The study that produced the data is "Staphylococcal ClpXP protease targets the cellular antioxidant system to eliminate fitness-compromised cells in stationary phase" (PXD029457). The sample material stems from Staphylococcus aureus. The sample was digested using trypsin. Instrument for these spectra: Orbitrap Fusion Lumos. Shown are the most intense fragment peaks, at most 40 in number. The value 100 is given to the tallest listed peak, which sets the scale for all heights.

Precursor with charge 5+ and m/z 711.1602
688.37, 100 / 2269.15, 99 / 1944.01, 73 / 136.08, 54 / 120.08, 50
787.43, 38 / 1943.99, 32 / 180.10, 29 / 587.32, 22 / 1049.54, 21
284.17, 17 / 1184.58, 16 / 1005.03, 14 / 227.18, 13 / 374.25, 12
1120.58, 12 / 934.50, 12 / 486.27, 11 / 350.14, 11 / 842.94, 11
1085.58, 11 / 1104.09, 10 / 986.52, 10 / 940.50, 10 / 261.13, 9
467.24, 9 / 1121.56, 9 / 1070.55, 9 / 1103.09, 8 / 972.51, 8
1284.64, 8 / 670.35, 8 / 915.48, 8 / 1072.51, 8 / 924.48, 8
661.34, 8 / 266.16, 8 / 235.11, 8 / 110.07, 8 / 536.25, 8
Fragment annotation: 284.17 is y2 +HK; 486.27 is y4 +TT; 587.32 is y5 +T; 688.37 is y6 +T; 787.43 is y7 +V; 934.50 is y8 +F; 1049.54 is y9 +D; 1120.58 is y10 +A; 261.13 is b2 +LM[+15.9949]; 536.25 is b10++; 1184.58 is b11 +L; 915.48 is b18++; 1943.99 is b19 +N; 972.51 is b19++; 1070.55 is b21++ +PV; 2269.15 is b22 +E; 266.16 is y2-H2O; 670.35 is y6-H2O; 235.11 is internal-YA; 350.14 is internal-YAD; 110.07 is immonium H; 120.08 is immonium F; 136.08 is immonium Y
First choice: LM[+15.9949]VDM[+15.9949]AHIAGLVAAGLHPNPVEYADFVTTTTHK
Conf.: highly likely, 90%
Modifications: oxidation on M2 and oxidation on M5 | Bond coverage: 15 of 32 | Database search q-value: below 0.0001 | Source protein: Serine hydroxymethyltransferase (glyA, P66803) | Protein's organism: Staphylococcus aureus | Order not shown by the fragments: L1-M2, V3-G10, V12-P18, P20-V21, H32-K33